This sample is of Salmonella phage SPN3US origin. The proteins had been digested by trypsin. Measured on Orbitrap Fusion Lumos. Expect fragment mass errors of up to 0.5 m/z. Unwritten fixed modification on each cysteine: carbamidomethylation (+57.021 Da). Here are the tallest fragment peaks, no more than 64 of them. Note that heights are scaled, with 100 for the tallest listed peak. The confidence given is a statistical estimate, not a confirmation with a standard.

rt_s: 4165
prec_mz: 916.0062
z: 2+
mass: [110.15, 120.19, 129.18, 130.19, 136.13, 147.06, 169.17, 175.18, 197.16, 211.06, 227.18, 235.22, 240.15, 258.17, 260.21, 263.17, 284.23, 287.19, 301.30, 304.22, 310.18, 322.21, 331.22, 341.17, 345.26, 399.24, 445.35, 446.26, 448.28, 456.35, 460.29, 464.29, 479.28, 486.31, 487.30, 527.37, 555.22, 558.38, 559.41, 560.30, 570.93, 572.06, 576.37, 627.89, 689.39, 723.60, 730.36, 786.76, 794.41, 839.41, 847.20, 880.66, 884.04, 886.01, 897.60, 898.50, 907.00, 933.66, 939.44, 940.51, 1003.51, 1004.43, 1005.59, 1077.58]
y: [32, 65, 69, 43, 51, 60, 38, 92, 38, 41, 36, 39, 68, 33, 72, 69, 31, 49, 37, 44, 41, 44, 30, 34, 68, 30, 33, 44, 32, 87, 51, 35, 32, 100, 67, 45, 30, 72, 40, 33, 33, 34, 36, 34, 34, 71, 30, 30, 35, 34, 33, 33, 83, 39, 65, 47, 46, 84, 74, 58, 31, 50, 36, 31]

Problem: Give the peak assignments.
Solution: y2 (260.21); y4 (456.35); y5 (527.37); y7 (723.60); y9 (933.66); b2 (175.18); b3 (322.21); b10 2+ (555.22); y1-H2O (129.18); a2 or y1 (147.06); parent-H2O 2+ (907.00); Imm-F (120.19)

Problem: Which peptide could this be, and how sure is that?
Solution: SSFMTTDKPIPVAPVIK, 0.99

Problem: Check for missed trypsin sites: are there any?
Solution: None were missed.

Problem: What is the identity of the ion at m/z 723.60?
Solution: The peak at m/z 723.60 is y7: the last 7 residues (PVAPVIK), charge 1+.

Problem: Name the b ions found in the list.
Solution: b2, b3 and b10.

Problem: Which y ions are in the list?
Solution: y2, y4, y5, y7 and y9.